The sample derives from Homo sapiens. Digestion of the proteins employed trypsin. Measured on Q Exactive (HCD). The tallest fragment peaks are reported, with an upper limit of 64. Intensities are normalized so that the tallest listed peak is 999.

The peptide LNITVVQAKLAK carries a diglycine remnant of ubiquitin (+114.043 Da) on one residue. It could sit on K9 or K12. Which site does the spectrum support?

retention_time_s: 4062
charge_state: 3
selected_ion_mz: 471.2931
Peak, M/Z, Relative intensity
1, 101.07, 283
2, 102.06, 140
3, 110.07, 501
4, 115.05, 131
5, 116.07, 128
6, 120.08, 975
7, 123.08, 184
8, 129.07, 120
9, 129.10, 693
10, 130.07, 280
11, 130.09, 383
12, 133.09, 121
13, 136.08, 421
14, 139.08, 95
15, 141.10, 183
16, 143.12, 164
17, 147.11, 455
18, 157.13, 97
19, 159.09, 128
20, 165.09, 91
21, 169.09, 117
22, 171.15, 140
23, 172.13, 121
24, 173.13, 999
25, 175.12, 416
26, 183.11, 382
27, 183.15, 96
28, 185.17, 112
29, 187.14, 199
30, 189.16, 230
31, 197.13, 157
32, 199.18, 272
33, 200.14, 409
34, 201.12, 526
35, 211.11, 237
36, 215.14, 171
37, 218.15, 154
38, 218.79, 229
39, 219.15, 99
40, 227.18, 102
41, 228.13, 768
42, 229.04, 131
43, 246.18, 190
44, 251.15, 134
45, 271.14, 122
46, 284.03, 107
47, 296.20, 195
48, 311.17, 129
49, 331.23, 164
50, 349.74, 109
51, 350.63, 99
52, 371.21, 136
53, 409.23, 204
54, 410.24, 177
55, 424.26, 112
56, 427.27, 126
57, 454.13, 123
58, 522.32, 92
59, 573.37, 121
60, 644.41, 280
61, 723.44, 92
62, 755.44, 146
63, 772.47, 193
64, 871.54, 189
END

The modification is assigned to K9: LNITVVQAK[GG]LAK. What is seen for y1 at 147.11, y2 at 218.15 and y3 at 331.23 fits K9 and does not fit K12.

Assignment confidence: very high
Explained peaks:
228.13: b2
129.10: y1-H2O
201.12: y2-NH3
147.11: y1
200.14: a2
130.09: y1-NH3
101.07: imm Q
644.41: y5
211.11: b2-NH3
772.47: y6
871.54: y7
331.23: y3
218.15: y2
755.44: y6-NH3
427.27: int(AK[GG]L)
573.37: y4
424.26: b4-H2O